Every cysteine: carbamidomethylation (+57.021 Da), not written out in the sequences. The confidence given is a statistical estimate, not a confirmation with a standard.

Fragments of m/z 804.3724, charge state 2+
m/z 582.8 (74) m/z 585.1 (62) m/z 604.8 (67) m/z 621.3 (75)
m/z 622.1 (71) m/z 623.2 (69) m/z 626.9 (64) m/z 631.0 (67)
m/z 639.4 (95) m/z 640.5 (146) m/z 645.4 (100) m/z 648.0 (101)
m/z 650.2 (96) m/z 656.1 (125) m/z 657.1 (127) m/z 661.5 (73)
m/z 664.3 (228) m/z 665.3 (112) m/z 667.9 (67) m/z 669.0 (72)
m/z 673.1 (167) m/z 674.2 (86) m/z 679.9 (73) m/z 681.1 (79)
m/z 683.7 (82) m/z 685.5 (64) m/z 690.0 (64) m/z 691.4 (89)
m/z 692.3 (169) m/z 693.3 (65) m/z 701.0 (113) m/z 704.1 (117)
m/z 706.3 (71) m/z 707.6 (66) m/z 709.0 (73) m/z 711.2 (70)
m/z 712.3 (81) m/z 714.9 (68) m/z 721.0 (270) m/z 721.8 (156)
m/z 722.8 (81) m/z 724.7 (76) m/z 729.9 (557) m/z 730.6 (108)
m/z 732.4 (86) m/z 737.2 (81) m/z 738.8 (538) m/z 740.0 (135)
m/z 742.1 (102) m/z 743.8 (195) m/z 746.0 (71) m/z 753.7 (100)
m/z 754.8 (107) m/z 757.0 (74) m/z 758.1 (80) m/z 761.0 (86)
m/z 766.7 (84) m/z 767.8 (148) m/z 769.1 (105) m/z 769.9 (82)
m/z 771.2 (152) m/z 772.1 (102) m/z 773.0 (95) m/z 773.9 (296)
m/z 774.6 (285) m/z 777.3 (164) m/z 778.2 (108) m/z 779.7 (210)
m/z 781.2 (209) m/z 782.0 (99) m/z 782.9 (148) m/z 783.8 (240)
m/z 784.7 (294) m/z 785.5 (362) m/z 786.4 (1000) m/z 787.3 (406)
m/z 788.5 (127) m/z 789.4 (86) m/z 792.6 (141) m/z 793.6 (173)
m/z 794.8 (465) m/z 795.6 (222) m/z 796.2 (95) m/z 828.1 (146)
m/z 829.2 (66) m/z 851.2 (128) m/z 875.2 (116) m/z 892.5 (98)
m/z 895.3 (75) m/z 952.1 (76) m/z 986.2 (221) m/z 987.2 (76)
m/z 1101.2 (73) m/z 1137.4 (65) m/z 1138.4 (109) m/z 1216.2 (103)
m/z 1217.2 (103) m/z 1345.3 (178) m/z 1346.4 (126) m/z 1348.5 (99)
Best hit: GHYLNATAGTTEEML (0.99)
PTMs: none
Formula: C68H106N18O25S
Calculated monoisotopic mass: 1606.7297 Da
Error: +0.3 ppm
Matched intensity: 6%
Bonds covered: 3 of 14
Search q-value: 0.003
Order taken from the database: G1-L4, N5-T7, A8-M14
Interpreted peaks:
y8 851.2
y11 1137.4
b14^2 738.8
b6-17 639.4

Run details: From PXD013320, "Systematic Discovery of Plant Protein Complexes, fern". The sample derives from Ceratopteris richardii. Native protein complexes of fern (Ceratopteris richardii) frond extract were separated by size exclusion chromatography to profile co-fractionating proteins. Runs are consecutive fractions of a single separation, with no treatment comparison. Conditions of this sample: run type: fraction series; material: frond extract; extract: native extract, size exclusion chromatography. Enzyme used for proteolysis: trypsin. These spectra were measured on Orbitrap Fusion. Expect fragment mass errors of up to 0.5 m/z.